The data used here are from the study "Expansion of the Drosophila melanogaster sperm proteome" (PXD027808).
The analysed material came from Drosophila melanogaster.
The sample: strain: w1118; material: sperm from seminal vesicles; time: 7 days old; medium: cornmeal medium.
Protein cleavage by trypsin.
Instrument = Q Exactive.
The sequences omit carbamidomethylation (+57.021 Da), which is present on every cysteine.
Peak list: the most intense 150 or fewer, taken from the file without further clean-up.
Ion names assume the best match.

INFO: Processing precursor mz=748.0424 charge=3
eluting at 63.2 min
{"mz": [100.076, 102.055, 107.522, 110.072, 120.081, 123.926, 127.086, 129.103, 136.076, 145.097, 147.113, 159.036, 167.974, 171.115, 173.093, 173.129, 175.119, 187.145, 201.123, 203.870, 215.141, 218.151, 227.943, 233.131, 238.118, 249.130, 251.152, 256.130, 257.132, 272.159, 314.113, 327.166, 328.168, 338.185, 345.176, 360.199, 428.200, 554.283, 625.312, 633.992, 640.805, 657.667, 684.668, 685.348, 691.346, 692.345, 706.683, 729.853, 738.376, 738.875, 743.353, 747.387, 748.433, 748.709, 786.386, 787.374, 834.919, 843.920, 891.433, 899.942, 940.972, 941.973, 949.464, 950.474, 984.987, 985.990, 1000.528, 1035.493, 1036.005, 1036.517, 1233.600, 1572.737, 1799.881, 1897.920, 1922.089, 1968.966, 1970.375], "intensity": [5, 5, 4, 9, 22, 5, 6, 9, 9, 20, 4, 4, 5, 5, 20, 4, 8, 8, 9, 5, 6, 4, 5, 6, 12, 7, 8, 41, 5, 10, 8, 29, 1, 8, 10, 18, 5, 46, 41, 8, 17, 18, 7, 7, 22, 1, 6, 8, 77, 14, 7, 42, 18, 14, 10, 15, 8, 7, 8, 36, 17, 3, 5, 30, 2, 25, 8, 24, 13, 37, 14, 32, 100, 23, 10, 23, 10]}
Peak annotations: 175.119 = y1; 360.199 = y4; 249.130 = y5 2+; 554.283 = y6; 625.312 = y7; 1233.600 = y12; 786.386 = y15 2+; 899.942 = y17 2+; 1897.920 = y18; 949.464 = y18 2+; 1968.966 = y19; 984.987 = y19 2+; 1035.493 = y20 2+; 173.093 = b2; 345.176 = b4; 891.433 = y17-NH3 2+; 940.972 = y18-NH3 2+; 256.130 = b3-H2O; 327.166 = b4-H2O; 145.097 = a2; 272.159 = TAV internal; 110.072 = immonium H; 120.081 = immonium F; 257.132 = b3-H2O M+1; 328.168 = b4-H2O M+1
Candidate: ATTAVNISNHSFFNLAGHGAGR (prob. 99%)
PTMs: none; Theoretical neutral mass: 2241.1039 Da; Intensity explained: 39%; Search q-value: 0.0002; Order taken from the database: A1-T2, N6-I7, S8-H10, S11-L15, G19-G21